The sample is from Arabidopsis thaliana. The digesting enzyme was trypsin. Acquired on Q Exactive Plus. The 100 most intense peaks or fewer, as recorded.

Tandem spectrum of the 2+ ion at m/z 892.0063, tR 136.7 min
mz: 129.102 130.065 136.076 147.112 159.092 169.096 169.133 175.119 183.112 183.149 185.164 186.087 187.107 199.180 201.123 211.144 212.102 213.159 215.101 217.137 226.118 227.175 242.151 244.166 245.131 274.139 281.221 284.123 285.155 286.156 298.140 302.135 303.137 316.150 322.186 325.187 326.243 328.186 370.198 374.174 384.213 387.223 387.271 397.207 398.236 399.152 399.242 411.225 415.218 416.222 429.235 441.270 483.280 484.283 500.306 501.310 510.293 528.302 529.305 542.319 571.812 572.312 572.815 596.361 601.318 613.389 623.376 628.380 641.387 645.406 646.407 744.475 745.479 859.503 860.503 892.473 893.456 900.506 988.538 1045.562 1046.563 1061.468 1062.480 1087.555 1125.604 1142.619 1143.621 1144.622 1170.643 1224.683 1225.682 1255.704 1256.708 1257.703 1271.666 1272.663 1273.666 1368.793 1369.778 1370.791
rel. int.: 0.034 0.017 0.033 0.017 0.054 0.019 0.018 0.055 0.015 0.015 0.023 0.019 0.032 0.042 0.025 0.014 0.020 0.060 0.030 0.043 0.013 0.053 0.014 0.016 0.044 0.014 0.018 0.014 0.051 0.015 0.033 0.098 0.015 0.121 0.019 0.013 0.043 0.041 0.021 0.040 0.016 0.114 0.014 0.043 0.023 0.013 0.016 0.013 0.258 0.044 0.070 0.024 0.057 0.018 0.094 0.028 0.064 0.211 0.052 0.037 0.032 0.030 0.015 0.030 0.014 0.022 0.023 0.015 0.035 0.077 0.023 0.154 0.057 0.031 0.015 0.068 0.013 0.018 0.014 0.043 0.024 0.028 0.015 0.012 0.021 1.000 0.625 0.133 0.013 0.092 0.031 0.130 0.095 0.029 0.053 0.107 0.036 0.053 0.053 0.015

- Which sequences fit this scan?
  1. LSDVLLPGEDVPLLFR - 99%

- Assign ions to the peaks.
  y1 = 175.119 | b2-H2O = 183.112 | int. LP-CO = 183.149 | int. VL-CO = 185.164 | int. DV-CO = 187.107 | int. LL-CO = 199.180 | b2 = 201.123 | int. LP = 211.144 | int. VL = 213.159 | int. DV = 215.101 | int. LL = 227.175 | int. PGE = 284.123 | b3-H2O = 298.140 | int. SDV = 302.135 | int. SDV iso1 = 303.137 | b3 = 316.150 | y2 = 322.186 | int. VLL = 326.243 | int. DVL = 328.186 | a4 = 387.223 | b4-H2O = 397.207 | int. PGED = 399.152 | b4 = 415.218 | b4 iso1 = 416.222 | int. DVLL = 441.270 | a5 = 500.306 | a5 iso1 = 501.310 | b5-H2O = 510.293 | b5 = 528.302 | b5 iso1 = 529.305 | y10²⁺ = 571.812 | y10²⁺ iso1 = 572.312 | y10²⁺ iso2 = 572.815 | a6 = 613.389 | b6-H2O = 623.376 | y5-NH3 = 628.380 | b6 = 641.387 | y5 = 645.406 | y5 iso1 = 646.407 | y6 = 744.475 | y6 iso1 = 745.479 | y7 = 859.503 | y7 iso1 = 860.503 | y8 = 988.538 | y9 = 1045.562 | y9 iso1 = 1046.563 | y10 = 1142.619 | y10 iso1 = 1143.621 | y10 iso2 = 1144.622 | y11 = 1255.704 | y11 iso1 = 1256.708 | y11 iso2 = 1257.703 | y12 = 1368.793